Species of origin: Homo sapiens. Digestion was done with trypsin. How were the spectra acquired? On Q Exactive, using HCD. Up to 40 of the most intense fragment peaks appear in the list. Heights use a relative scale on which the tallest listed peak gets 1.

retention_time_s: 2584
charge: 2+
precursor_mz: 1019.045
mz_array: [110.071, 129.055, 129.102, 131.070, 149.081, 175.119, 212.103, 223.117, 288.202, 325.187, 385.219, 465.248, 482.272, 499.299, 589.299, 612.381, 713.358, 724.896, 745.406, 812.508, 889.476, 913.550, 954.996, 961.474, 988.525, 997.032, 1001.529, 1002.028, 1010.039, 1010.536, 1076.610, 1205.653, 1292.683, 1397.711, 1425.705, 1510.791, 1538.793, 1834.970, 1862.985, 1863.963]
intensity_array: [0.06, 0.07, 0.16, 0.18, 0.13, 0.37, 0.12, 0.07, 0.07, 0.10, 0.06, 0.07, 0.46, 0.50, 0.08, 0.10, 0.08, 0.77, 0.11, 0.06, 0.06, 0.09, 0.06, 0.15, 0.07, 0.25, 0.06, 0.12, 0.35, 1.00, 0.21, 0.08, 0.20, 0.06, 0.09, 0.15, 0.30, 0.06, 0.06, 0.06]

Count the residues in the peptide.
Residues: 17.

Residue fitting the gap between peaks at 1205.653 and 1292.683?
Between the peaks lies a gap of 87.030, matching serine (S), for which the residue mass is 87.032.

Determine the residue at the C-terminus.
Residue: arginine (R).

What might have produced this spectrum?
KMTLDRSEYTSLIPNLR
Chance of being right: 99%
Also possible: none

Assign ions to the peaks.
175.119,y1
212.103,int PN
288.202,y2
325.187,int IPN
385.219,y3-NH3
482.272,y4-NH3
499.299,y4
589.299,b5
612.381,y5
713.358,b12^2+
724.896,y12^2+
745.406,b6
812.508,y7
889.476,y15^2+
913.550,y8
954.996,y16^2+
961.474,b8
1010.039,prec-H2O^2+
1010.536,prec-NH3^2+
1076.610,y9
1205.653,y10
1292.683,y11
1397.711,a12
1425.705,b12
1510.791,a13
1538.793,b13
1834.970,a16
1862.985,b16